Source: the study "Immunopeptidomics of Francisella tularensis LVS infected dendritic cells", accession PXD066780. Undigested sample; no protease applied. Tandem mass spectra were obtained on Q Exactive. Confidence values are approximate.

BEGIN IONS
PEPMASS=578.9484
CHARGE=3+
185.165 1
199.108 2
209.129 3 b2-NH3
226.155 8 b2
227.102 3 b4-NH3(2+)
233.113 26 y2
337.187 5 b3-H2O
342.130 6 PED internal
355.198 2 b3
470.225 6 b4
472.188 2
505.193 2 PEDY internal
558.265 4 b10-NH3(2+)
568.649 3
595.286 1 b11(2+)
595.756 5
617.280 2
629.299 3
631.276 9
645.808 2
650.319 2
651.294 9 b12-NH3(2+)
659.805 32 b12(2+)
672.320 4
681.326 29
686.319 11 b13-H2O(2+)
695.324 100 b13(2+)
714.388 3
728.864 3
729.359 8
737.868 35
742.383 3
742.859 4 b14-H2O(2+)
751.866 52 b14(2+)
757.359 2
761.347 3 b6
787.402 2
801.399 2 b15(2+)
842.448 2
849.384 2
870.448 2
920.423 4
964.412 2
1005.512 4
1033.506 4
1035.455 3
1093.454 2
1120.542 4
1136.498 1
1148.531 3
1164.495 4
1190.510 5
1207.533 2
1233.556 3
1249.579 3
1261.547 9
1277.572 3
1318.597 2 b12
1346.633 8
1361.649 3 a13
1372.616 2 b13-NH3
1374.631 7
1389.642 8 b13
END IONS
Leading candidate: KPEDYQGGRTGEAIVD, 99%
Molecular formula: C73H115N21O28; Monoisotopic mass: 1733.8220 Da; Error: +0.8 ppm; Cleavages seen: 9 of 15; Protein: Protein disulfide-isomerase A6 (Pdia6, Q922R8); Taxon: Mus musculus